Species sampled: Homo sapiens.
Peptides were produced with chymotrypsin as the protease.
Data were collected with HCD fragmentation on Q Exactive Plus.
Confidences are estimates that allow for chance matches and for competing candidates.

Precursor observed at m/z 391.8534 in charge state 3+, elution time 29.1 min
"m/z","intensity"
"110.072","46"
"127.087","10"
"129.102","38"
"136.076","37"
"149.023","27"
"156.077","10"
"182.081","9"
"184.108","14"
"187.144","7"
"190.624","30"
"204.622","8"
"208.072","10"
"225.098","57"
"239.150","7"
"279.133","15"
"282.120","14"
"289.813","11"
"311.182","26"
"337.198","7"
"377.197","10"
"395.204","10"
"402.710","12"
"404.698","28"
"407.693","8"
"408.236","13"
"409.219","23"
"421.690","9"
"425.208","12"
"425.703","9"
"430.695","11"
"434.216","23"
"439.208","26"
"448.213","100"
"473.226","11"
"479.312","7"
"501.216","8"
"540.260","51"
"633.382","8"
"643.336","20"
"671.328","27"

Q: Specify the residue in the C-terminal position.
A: That is tyrosine (Y).

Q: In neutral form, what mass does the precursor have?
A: Mass (neutral) 1172.538 Da, computed as (m/z − 1.00728) × 3.

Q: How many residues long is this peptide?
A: Residue count: 10.

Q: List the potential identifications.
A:
1. SHGLPRC(cam)SPY (near certain)

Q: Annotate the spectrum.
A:
| m/z | ion |
|---|---|
| 182.081 | y(1) |
| 279.133 | y(2) |
| 225.098 | b(2) |
| 282.120 | b(3) |
| 395.204 | b(4) |
| 404.698 | b(7)++ |
| 448.213 | b(8)++ |
| 377.197 | b(4)-H2O |
| 439.208 | b(8)-H2O++ |
| 110.072 | Imm-H |
| 136.076 | Imm-Y |

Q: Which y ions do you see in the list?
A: y1 and y2.

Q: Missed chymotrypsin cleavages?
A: There are none.

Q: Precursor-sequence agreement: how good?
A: The theoretical m/z is 391.8538, which gives an error of -1.1 ppm.

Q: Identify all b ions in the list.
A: b2, b3, b4, b7 and b8.